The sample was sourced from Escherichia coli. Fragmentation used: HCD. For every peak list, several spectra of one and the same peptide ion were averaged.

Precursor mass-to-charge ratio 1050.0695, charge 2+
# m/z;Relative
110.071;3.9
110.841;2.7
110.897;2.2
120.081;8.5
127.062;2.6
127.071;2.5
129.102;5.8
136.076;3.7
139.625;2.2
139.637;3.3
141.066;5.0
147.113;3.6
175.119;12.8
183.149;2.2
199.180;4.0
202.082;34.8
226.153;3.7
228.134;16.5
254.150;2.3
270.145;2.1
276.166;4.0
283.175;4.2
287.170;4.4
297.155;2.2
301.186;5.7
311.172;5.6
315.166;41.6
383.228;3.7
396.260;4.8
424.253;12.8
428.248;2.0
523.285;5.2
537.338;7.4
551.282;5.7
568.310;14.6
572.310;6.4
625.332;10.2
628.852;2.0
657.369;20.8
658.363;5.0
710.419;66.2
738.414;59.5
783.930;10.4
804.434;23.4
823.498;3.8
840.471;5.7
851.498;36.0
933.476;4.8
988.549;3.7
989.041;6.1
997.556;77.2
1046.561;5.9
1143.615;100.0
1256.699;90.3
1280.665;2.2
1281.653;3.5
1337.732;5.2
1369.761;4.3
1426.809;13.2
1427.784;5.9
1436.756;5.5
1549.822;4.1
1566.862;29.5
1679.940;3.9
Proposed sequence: SNLIGM(cam)GILPLEFPQGVTR
Estimated confidence: 99%
Formula: C94H155N25O27S; Bonds covered: 12 of 18; Residues the ladder does not order: S1-N2, G5-M6, G7-I8, P14-V17
What each peak is: 1143.615 is y10; 1256.699 is y11; 997.556 is y18-H2O++; 315.166 is b3; 202.082 is b2; 804.434 is y7; 657.369 is y6; 228.134 is internal-NL; 1426.809 is y13; 175.119 is y1; 120.081 is immonium F; 572.310 is y10++; 1046.561 is y9; 658.363 is y6 isotope; 933.476 is y8; 287.170 is a3; 276.166 is y2; 297.155 is b3-H2O; 628.852 is y11++; 428.248 is b4